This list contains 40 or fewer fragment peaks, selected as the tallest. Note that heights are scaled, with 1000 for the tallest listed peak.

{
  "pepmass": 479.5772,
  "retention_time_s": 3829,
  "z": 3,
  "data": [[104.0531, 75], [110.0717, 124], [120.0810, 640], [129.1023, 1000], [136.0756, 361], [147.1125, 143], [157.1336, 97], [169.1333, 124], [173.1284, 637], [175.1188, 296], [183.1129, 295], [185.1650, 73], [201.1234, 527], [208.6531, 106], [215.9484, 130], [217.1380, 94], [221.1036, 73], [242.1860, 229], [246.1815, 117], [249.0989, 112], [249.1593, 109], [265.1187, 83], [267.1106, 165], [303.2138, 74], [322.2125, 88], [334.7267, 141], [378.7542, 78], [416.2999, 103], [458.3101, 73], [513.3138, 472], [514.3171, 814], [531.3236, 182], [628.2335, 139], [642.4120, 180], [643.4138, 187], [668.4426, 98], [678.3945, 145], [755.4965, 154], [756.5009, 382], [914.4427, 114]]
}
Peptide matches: {"EHYTDIFDIKR": "99%"}
Elemental formula: C65H97N17O20 | Theoretical neutral mass: 1435.7096 Da | Precursor mass error: +0.1 ppm | Intensity explained: 32% | Residues whose order the peaks leave open: E1-H2, Y3-I6
Peak assignments:
- 110.0717: immonium H
- 120.0810: immonium F
- 136.0756: immonium Y
- 175.1188: y(1)
- 208.6531: y(3)++
- 249.0989: b(2)-H2O
- 267.1106: b(2)
- 303.2138: y(2)
- 416.2999: y(3)
- 513.3138: y(4)-H2O
- 531.3236: y(4)
- 628.2335: b(5)-H2O
- 678.3945: y(5)

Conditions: Cleavage enzyme: trypsin. Instrument and fragmentation method: Q Exactive HF-X, HCD.